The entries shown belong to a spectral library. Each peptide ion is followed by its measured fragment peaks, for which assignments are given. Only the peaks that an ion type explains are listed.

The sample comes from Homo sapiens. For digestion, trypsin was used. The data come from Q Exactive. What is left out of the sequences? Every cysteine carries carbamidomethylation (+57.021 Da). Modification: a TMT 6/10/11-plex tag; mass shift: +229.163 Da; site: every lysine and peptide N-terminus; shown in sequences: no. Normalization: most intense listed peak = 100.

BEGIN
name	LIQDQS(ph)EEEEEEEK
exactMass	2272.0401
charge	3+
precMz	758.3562
m/z  Abund [%]  label
230.170  100.00  cleaved tag
241.082  52.64  int(EE-H2O)
259.092  19.03  int(EE)
315.259  16.32  a1
343.254  52.88  b1
376.275  90.72  y1
456.337  66.21  b2
487.307  16.96  y2-H2O
505.318  59.33  y2
584.396  57.23  b3
616.351  9.41  y3-H2O
634.360  53.27  y3
699.428  70.80  b4
745.392  8.84  y4-H2O
763.401  34.91  y4
827.481  21.11  b5
874.434  9.20  y5-H2O
892.444  18.14  y5
896.502  16.22  b6-H3PO4
1021.486  7.52  y6
1025.546  15.47  b7-H3PO4
END
ID confidence: 99%

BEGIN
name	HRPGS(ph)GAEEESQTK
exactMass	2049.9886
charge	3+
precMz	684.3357
m/z  Abund [%]  label
110.071  22.44  imm(H)
112.087  12.24  imm(R-NH3)
230.170  100.00  cleaved tag
367.229  15.71  b1
376.275  47.29  y1
477.322  65.74  y2
506.303  26.12  b2-NH3
523.331  11.81  b2
566.789  15.05  b9-H3PO4^2+
588.356  17.22  y3-NH3
605.382  19.38  y3
651.678  19.17  parent-H3PO4^3+
692.412  49.23  y4
821.455  20.35  y5
END
ID confidence: 99%